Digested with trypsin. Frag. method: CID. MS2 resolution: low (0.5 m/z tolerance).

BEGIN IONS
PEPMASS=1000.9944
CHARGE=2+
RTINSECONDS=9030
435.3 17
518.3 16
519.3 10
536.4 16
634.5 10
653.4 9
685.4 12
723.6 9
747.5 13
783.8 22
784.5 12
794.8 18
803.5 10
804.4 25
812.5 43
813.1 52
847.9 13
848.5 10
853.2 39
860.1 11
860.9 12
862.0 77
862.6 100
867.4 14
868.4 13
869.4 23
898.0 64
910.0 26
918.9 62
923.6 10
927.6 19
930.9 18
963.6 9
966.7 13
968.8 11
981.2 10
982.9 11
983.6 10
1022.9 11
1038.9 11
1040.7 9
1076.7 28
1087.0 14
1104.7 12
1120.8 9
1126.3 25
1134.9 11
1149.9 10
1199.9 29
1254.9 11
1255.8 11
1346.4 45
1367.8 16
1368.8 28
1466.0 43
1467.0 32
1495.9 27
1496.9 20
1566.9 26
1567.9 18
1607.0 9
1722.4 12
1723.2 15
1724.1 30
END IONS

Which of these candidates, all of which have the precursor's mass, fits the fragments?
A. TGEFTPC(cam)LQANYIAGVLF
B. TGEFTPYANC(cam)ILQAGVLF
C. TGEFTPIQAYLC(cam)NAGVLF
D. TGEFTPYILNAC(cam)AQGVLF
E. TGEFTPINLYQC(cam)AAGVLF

Which one? B, TGEFTPYANC(cam)ILQAGVLF.

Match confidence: secure, 99%
Marked peaks: b4 or y4 = 435.3, b5-H2O = 518.3, b5 = 536.4, y6 = 634.5, y7 = 747.5, b9-H2O = 963.6, y10 = 1134.9, b11 = 1254.9, b12 = 1367.8, y12 = 1368.8, y13 = 1466.0, y13 13C = 1467.0, b13 = 1495.9, b13 13C = 1496.9, y14 or b14 = 1566.9, b15-NH3 = 1607.0